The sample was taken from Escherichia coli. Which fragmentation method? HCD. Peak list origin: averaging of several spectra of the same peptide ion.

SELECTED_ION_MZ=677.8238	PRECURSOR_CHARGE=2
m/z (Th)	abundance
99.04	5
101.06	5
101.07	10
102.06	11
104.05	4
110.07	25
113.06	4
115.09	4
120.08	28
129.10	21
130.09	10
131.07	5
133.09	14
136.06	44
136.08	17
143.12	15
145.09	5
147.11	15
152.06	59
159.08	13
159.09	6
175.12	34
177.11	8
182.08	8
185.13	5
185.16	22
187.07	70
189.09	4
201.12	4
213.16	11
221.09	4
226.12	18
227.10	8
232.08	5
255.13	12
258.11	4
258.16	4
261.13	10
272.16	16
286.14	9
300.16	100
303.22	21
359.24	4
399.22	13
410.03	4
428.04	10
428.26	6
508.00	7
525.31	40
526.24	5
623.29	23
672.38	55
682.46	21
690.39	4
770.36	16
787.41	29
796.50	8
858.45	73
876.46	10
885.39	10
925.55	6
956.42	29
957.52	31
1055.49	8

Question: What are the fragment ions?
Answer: y_1 +R = 175.12 | y_4 +GLT[Phospho] = 526.24 | y_5 +P = 623.29 | y_6 +F = 770.36 | y_7 +D = 885.39 | y_8 +A = 956.42 | y_9 +V = 1055.49 | b_2 +DA = 187.07 | b_3 +L = 300.16 | b_4 +V = 399.22 | y_2-H3PO4 = 258.16 | y_4-H3PO4 = 428.26 | y_5-H3PO4 = 525.31 | y_6-H3PO4 = 672.38 | y_7-H3PO4 = 787.41 | y_8-H3PO4 = 858.45 | y_9-H3PO4 = 957.52 | a_2 = 159.08 | a_3 = 272.16 | int AL = 185.13 | int LV-CO = 185.16 | int LV = 213.16 | int VAD = 286.14 | imm F = 120.08

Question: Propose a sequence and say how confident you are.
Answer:
1. DALVADFPGLT[Phospho]R (prob. 99%)

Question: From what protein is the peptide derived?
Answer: GTPase Der (der, P0A6P5), residues 27 to 38.